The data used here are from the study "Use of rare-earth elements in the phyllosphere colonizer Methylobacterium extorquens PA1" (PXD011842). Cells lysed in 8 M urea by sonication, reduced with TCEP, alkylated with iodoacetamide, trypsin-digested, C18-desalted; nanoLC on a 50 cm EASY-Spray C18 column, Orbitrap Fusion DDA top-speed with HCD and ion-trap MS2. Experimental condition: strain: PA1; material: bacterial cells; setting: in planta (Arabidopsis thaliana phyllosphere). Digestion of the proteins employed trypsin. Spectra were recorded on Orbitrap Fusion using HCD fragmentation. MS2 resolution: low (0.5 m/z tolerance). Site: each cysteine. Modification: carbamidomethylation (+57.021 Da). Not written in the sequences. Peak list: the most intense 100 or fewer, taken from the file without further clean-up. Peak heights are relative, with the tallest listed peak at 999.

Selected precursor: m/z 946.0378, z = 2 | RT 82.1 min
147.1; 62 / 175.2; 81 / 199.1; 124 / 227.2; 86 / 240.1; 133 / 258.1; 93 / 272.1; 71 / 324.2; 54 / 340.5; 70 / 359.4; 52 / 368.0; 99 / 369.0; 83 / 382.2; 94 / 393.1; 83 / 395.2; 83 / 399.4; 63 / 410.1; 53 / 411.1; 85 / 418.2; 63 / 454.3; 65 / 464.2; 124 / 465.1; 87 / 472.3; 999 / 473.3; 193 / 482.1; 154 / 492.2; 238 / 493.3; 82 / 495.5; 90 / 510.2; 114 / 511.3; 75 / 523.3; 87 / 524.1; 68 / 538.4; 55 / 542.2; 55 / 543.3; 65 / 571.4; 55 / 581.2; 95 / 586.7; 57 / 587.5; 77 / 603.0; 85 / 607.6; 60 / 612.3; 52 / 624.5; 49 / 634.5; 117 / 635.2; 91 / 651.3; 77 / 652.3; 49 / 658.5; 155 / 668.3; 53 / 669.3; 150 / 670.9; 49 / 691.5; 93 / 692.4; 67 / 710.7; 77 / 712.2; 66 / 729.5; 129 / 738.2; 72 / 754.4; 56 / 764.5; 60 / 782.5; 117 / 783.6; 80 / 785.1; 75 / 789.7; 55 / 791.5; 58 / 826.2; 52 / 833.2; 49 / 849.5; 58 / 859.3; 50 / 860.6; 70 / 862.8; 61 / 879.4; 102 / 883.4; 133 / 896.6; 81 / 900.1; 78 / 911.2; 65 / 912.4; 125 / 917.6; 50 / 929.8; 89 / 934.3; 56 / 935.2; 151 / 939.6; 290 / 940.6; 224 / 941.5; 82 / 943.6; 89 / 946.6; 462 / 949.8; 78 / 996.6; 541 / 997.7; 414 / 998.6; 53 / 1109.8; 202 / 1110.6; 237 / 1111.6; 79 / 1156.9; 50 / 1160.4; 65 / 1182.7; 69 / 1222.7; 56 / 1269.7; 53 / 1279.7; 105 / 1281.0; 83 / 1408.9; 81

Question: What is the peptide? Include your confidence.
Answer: LIEQQGLLGPLAADPSLR (99%)

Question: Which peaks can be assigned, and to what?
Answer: 175.2 [y1], 472.3 [y4], 587.5 [y5], 658.5 [y6], 729.5 [y7], 939.6 [y9], 996.6 [y10], 1109.8 [y11], 1222.7 [y12], 1279.7 [y13], 833.2 [y16^2], 227.2 [b2], 612.3 [b5], 669.3 [b6], 782.5 [b7], 454.3 [y4-H2O], 651.3 [b6-H2O], 764.5 [b7-H2O], 199.1 [a2], 754.4 [a7], 473.3 [y4 isotope], 997.7 [y10 isotope]

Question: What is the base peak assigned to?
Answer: m/z 472.3: y4, the last 4 residues (PSLR), charge 1+.

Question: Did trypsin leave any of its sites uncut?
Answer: It has none.

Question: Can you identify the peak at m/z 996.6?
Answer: The ion y10 accounts for m/z 996.6: the last 10 residues (GPLAADPSLR), charge 1+.

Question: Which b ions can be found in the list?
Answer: b2, b5, b6 and b7.